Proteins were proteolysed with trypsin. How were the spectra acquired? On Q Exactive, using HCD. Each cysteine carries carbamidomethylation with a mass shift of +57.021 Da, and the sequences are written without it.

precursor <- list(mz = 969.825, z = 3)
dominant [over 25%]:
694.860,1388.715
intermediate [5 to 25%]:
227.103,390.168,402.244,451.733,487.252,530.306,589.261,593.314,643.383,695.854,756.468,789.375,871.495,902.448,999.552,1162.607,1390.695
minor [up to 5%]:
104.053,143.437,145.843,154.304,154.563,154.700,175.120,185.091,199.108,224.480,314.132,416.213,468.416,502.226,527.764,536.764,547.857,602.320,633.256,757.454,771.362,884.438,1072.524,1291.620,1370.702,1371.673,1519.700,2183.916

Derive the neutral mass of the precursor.
2906.453 Da, which is the difference m/z − 1.00728 multiplied by 3.

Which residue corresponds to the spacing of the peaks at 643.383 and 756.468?
Taking the difference yields 113.085, in agreement with leucine or isoleucine (L/I), residue mass 113.084.

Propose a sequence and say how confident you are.
SPEFQSIISTLNAMPEYQDLLQNLR
ID confidence: 99%
Other candidates: n/a

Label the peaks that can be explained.
m/z 175.120: y1 +R
m/z 402.244: y3 +NL
m/z 530.306: y4 +Q
m/z 643.383: y5 +L
m/z 756.468: y6 +L
m/z 871.495: y7 +D
m/z 999.552: y8 +Q
m/z 1162.607: y9 +Y
m/z 694.860: y11 2+ +PE
m/z 185.091: b2 +SP
m/z 314.132: b3 +E
m/z 589.261: b5 +FQ
m/z 789.375: b7 +SI
m/z 902.448: b8 +I
m/z 1388.715: b13
m/z 771.362: b7-H2O
m/z 884.438: b8-H2O
m/z 1072.524: b10-H2O
m/z 1370.702: b13-H2O
m/z 1371.673: b13-NH3
m/z 199.108: int. PE-CO
m/z 227.103: int. PE
m/z 416.213: int. STLN
m/z 502.226: int. PEFQ
m/z 104.053: M immonium